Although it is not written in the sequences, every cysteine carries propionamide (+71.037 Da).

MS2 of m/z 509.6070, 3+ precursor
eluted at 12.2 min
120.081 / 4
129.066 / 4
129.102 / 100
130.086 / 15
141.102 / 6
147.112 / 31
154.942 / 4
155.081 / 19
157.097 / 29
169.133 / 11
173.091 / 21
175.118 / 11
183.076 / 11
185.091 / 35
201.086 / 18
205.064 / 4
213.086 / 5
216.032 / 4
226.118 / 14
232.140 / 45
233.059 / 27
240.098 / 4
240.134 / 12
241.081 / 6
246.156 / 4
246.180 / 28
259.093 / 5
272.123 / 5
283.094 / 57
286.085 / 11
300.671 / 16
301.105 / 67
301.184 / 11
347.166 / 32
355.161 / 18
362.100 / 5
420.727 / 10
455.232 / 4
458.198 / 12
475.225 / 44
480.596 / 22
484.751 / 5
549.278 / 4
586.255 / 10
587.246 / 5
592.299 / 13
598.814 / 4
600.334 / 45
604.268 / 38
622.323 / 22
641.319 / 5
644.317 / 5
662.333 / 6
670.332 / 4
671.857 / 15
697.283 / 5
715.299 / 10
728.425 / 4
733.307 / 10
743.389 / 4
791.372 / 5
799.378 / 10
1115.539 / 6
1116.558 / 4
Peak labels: 129.102 y1-H2O, 130.086 y1-NH3, 147.112 y1, 157.097 a2, 185.091 b2, 246.180 y2, 300.671 y5++, 355.161 PQE internal, 420.727 y7-NH3++, 455.232 b8-H2O++, 480.596 y12+++, 484.751 y8-H2O++, 549.278 y9-H2O++, 600.334 y5, 622.323 y10++, 641.319 b11++, 670.332 b6, 671.857 y11++, 728.425 y6, 799.378 b7, 1115.539 y9
Top candidate: SPVKEEEKPQEVK [99%]
Molecular formula: C66H111N17O24 | Share of listed intensity explained: 42% | From protein: Neurofilament heavy polypeptide (NEFH, P12036) | Position in protein: 822-834

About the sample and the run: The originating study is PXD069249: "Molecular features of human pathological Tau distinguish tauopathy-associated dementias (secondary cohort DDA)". Organism(s): Homo sapiens. Experimental condition: material: brain tissue, Brodmann area 39; extract: sarkosyl-insoluble fraction; clinical group: corticobasal degeneration. Digestion of the proteins employed trypsin. Instrument: Q Exactive HF (fragmentation by HCD).